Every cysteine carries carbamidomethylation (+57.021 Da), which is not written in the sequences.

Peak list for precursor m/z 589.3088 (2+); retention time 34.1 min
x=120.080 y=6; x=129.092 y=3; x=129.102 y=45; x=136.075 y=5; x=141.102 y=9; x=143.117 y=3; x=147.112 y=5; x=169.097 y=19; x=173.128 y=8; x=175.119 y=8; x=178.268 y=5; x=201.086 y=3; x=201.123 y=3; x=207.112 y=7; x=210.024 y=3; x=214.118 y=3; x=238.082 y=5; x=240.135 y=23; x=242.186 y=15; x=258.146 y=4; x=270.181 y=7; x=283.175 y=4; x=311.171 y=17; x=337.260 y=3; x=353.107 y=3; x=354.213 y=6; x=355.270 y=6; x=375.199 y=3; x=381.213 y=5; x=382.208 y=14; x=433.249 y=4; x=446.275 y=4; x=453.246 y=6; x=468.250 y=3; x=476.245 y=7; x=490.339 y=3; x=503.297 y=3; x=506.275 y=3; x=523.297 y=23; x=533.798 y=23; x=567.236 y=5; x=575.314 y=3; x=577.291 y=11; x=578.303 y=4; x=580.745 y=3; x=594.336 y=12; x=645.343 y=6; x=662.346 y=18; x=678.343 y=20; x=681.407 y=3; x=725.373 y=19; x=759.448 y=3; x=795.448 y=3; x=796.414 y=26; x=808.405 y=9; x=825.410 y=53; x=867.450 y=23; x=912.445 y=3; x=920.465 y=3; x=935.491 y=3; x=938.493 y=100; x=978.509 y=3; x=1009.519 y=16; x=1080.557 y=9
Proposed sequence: PAAAAAMAPPGPR - 0.99
PTMs: none
Elemental formula: C51H84N16O14S
Calculated monoisotopic mass: 1176.6074 Da
Mass error: -3.7 ppm
Organism: Mus musculus
Neutral mass: 1176.603 Da
Residues the ladder does not order: P9-P12
Fragment matches:
- 141.102: a2
- 169.097: b2
- 175.119: y1
- 214.118: AAA internal
- 240.135: b3
- 283.175: a4
- 311.171: b4
- 354.213: a5
- 382.208: b5
- 453.246: b6
- 506.275: y5-NH3
- 523.297: y5
- 594.336: y6
- 725.373: y7
- 796.414: y8
- 867.450: y9
- 938.493: y10
- 1009.519: y11
- 1080.557: y12

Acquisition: Sampled organism(s): Mus musculus. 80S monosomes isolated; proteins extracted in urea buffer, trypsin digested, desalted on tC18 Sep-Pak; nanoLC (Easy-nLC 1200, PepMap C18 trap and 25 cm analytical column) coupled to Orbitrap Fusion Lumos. Sample details: material: brain; time: adult; extract: 80S ribosome (monosome) proteins. Proteins were subjected to digestion with trypsin. Mass spectrometer Orbitrap Fusion Lumos, fragmentation HCD.